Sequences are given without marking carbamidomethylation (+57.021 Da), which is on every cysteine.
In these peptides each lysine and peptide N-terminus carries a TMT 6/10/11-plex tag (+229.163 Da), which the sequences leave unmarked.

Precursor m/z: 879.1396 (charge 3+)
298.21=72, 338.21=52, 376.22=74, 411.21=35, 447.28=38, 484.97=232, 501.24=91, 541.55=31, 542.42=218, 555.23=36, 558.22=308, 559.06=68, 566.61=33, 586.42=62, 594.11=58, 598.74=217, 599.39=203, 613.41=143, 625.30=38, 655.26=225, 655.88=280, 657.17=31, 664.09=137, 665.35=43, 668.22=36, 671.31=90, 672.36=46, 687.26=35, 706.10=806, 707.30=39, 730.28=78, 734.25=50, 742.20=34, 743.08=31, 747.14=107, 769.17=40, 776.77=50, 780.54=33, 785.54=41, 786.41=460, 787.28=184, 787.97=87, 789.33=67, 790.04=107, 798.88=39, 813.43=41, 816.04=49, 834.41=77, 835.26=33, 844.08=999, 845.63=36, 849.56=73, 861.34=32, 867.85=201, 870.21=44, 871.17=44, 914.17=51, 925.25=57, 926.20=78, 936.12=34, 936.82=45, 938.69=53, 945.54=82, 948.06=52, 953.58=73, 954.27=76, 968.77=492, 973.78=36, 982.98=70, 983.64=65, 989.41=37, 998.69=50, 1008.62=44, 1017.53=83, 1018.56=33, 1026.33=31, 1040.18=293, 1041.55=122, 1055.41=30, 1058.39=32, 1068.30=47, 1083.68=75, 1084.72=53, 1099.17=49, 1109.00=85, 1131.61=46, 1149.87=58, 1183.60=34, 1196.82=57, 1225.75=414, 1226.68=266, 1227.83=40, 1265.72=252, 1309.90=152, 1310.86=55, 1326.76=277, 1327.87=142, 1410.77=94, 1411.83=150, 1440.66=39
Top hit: AICLVPEALITPADEAAIGYYR
Confidence: 99%
Formula: C117[13C]4H192N27[15N]O35S
Mass error: +1.5 ppm
Explained intensity: 39%
Backbone bonds with an ion: 11 of 21
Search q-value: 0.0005
Source protein: F-box domain-containing protein (PAPYR_8058, A0ABQ8UIL6)
Taxon: Paratrimastix pyriformis
Explained peaks: 338.21 = y2, 501.24 = y3, 558.22 = y4, 671.31 = y5, 813.43 = y7, 1225.75 = y11, 613.41 = y11^2+, 1326.76 = y12, 664.09 = y12^2+, 786.41 = b5, 1083.68 = b8, 542.42 = b8^2+, 1196.82 = b9, 1309.90 = b10, 1410.77 = b11, 706.10 = b11^2+, 790.04 = b13^2+, 559.06 = y4 M+1, 672.36 = y5 M+1, 787.28 = b5 M+1, 1084.72 = b8 M+1, 1226.68 = y11 M+1, 1310.86 = b10 M+1, 1327.87 = y12 M+1

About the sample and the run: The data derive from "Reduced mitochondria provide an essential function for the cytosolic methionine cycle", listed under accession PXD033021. Species: Paratrimastix pyriformis. The sample: material: cells; tmt channels: differential centrifugation subcellular fractions (LOPIT). The proteins underwent trypsin digestion. Mass spectrometer: Orbitrap Fusion. Fragmentation method: CID. Expect fragment mass errors of up to 0.5 m/z.